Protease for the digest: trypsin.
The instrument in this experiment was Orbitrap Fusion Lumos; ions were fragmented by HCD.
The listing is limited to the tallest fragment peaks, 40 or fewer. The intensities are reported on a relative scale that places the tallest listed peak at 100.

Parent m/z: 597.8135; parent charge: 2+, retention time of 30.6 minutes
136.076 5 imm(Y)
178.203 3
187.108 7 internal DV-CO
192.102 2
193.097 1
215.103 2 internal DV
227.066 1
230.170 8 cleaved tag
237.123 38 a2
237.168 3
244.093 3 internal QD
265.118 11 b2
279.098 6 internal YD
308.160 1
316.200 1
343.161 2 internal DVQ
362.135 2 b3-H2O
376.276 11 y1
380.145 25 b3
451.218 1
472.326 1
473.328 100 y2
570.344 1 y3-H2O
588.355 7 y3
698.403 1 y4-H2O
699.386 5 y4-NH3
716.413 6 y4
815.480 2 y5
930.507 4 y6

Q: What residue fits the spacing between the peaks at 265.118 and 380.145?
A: The two peaks differ by 115.027; this matches aspartate (D), residue mass 115.027.

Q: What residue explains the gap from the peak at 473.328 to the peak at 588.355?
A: Taking the difference yields 115.027, in agreement with aspartate (D), residue mass 115.027.

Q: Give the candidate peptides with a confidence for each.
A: TYDVQDPK[TMT6plex]
Estimated confidence: firm
Alternatives: n/a

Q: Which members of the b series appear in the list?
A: b2 and b3.